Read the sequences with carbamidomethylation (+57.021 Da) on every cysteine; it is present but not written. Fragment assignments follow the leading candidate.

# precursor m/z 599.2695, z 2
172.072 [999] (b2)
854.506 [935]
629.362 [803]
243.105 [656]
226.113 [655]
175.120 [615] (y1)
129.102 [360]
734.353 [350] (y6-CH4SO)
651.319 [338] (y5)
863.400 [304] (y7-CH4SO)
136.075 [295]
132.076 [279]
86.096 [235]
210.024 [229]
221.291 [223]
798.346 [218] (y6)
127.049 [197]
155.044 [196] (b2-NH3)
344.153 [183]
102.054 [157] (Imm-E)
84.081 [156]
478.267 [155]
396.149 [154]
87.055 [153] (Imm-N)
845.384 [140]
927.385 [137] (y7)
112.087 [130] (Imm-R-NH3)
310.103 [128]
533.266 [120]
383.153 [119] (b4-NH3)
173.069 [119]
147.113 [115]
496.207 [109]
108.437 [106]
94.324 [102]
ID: GNVEM[+15.9949]NNFTR
Probability: 99%
Close rivals: none found
Theoretical neutral mass: 1196.5244 Da | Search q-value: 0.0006 | From protein: DNA polymerase III PolC-type (polC, Q04MH6) | Organism: Streptococcus pneumoniae | Neutral mass: 1196.524 Da | Residues whose order the peaks leave open: G1-N2, N6-T9

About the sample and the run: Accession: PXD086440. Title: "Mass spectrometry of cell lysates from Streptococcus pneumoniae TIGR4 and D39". Species listed for the study: Streptococcus pneumoniae TIGR4 and Streptococcus pneumoniae D39. Sample conditions: strain: TIGR4; genotype: wild type; material: cell lysate; extract: size-exclusion fractions 4-5, >10 kDa, SDS-PAGE band. Cleavage enzyme: trypsin. Data acquired on Q Exactive HF.